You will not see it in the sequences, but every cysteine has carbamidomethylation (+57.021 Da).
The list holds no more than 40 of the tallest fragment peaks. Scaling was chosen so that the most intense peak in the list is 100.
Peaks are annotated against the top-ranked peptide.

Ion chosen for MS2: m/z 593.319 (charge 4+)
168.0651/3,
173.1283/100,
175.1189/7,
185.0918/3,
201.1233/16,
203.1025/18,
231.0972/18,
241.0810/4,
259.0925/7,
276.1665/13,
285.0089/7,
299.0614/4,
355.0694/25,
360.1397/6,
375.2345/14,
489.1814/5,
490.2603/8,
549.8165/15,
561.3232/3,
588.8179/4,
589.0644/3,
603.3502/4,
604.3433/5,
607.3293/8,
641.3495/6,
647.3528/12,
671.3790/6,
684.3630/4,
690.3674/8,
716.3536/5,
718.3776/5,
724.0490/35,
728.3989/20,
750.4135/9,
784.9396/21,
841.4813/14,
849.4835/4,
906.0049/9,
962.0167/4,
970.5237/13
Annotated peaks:
mz,ion
175.12,y1
276.17,y2
375.23,y3
490.26,y4
716.35,y6
549.82,y9++
607.33,y10++
671.38,y11++
728.40,y12++
784.94,y13++
841.48,y14++
561.32,y14+++
906.00,y15++
604.34,y15+++
970.52,y16++
647.35,y16+++
690.37,y17+++
724.05,y18+++
201.12,b2
962.02,y16-NH3++
173.13,a2
588.82,parent-H2O++++
589.06,parent-NH3++++
203.10,int TE-CO
231.10,int TE
241.08,int EE-H2O
259.09,int EE
360.14,int TEE
489.18,int TEEE
First choice: SITEEELLNKDIIRPEDVTR
Assignment confidence: 99%
Other contenders: none found
PTMs: none | Chemical formula: C101H172N28O37 | Monoisotopic mass: 2369.2438 Da | Share of listed intensity explained: 84% | Bond coverage: 15 of 19 | Protein match: GMP phosphodiesterase delta subunit domain-containing protein (TRIADDRAFT_27980, B3S1X7) | Measured neutral mass: 2369.247 Da | Order not fixed by the main ion series: S1-I2, I12-R14, P15-E16

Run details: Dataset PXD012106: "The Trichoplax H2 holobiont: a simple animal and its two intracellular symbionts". Sample from Trichoplax sp. H2. Conditions of this sample: material: whole animals. Proteins were proteolysed with trypsin. Tandem mass spectra were obtained on Q Exactive by means of HCD fragmentation.